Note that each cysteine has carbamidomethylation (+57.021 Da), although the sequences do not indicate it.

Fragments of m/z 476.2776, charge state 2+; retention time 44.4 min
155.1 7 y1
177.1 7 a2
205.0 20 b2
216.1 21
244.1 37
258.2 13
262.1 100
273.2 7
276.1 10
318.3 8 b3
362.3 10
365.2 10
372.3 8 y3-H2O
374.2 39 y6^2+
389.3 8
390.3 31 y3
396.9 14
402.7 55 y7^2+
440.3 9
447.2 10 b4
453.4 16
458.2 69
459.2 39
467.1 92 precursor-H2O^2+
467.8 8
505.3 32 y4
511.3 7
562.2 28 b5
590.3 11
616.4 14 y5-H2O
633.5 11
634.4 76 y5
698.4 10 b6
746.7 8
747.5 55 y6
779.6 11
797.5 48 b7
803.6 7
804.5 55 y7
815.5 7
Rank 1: FGLEDK[Label:13C(6)15N(2)]VK[Label:13C(6)15N(2)] - 99%
Modified residues: a heavy SILAC label on K6 and a heavy SILAC label on K8
Error: -0.1 ppm
Explained intensity: 58%
Bond coverage: 7 of 7
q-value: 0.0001
Precursor neutral mass: 950.541 Da
Residues whose order the peaks leave open: none

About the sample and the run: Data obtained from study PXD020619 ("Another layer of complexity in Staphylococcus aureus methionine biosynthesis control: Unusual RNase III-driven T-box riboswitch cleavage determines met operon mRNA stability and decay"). The sample analysed here came from Staphylococcus aureus subsp. aureus str. Newman. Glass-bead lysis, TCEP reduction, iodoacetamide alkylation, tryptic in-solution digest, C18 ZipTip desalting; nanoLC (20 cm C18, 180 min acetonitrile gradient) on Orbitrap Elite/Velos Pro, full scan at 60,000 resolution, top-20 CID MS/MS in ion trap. The protease here was trypsin. Precursor fragmentation: CID. Fragment tolerance: 0.5 m/z.